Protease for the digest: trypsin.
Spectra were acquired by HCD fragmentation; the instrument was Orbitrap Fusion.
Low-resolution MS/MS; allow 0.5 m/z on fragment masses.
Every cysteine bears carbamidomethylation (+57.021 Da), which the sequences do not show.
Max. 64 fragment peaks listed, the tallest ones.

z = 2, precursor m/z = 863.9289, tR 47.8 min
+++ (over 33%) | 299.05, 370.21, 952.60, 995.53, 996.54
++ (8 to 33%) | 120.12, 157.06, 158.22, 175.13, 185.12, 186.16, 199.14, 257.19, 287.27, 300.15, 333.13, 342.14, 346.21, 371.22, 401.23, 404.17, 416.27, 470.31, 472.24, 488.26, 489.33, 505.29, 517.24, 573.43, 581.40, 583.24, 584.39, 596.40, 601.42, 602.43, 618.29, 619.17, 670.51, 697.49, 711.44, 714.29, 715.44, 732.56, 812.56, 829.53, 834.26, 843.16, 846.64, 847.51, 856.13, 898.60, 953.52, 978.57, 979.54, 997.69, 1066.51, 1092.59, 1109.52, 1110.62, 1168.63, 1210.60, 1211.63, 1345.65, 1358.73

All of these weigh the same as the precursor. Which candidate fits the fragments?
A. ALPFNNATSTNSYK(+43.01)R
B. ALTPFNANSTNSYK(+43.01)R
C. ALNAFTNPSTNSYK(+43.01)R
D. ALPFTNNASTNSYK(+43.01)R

Which one? C, ALNAFTNPSTNSYK(+43.01)R. Number of matched b and y ions: 6 for A, 7 for B, 14 for C and 6 for D.

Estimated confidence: good
Annotation: 995.53 -> y8+, 299.05 -> b3+, 370.21 -> b4+, 1210.60 -> y10+, 185.12 -> b2+, 175.13 -> y1+, 1109.52 -> y9+, 120.12 -> imm F, 157.06 -> y1-H2O+ or a2+, 517.24 -> b5+, 342.14 -> a4+, 596.40 -> y4+, 489.33 -> a5+ or y8-H2O++, 346.21 -> y2+, 829.53 -> b8+, 371.22 -> b4+ isotope, 714.29 -> b7-H2O+, 618.29 -> b6+